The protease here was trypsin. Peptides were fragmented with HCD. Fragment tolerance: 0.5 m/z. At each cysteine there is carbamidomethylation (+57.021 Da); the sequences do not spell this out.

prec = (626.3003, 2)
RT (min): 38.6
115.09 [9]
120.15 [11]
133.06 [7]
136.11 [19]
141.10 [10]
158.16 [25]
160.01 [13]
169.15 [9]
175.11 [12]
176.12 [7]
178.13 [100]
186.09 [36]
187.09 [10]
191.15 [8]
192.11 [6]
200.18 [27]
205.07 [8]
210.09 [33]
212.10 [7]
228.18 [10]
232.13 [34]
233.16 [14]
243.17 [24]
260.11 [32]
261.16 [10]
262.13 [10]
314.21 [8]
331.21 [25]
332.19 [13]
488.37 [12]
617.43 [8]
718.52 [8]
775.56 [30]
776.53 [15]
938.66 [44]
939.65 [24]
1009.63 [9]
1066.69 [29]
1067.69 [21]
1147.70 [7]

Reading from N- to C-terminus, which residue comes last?
Arginine (R).

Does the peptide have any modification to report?
None.

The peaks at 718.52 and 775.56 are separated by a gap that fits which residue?
Difference 57.04, in line with glycine (G) (residue mass 57.02).

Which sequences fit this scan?
NAGAYGTEALER
Reliability: confident, 99%
Not ruled out: none

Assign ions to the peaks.
y1+ (175.11), y4+ (488.37), y6+ (718.52), y7+ (775.56), y8+ (938.66), y9+ (1009.63), y10+ (1066.69), b2+ (186.09), b3+ (243.17), b4+ (314.21), b2-NH3+ (169.15), a2+ or y1-NH3+ (158.16), immonium Y (136.11), y7+ isotope (776.53), y8+ isotope (939.65), y10+ isotope (1067.69)

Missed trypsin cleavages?
None.

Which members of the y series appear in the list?
y1, y4, y6, y7, y8, y9 and y10.

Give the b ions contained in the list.
b2, b3 and b4.